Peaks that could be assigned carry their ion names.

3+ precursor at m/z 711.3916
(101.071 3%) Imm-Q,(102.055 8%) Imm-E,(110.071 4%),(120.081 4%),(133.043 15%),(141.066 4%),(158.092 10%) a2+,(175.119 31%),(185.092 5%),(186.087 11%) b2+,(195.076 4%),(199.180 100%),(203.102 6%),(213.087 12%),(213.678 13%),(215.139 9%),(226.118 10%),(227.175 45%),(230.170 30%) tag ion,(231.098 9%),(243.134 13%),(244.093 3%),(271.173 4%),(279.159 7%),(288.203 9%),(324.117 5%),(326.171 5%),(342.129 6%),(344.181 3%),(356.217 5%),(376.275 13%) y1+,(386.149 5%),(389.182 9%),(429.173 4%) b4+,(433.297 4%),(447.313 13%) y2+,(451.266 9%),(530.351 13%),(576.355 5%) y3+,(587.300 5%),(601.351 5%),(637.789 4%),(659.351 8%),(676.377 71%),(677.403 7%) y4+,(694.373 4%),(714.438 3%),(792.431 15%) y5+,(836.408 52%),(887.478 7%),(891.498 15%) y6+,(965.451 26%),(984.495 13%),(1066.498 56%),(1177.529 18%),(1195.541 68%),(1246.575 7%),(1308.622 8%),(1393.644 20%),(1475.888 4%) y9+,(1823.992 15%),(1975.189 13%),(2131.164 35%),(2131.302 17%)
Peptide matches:
* NADQVEK[TMT6plex]NIVDTEAK[TMT6plex]: 0.90
PTMs: a TMT 6/10/11-plex tag on K7 and a TMT 6/10/11-plex tag on K15; Chemical formula: C85[13C]8H156N22[15N]2O32; Theoretical neutral mass: 2131.1527 Da; Error: +0.1 ppm; Share of listed intensity explained: 14%; Backbone bonds with an ion: 9 of 14; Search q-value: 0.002; Taxon: Homo sapiens; Order not fixed by the main ion series: N1-A2, D3-Q4, V5-E6, K7-I9

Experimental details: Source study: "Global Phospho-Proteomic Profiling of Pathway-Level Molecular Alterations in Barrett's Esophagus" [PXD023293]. Organism(s): Homo sapiens. Sample conditions: material: esophageal biopsy; multiplexed: Barrett's esophagus, paired adjacent normal and non-Barrett's control biopsies. Enzymatic digestion was performed using trypsin. MS used: Q Exactive HF-X. Fragment m/z values are singly charged equivalents where a charge could be assigned, and as recorded otherwise.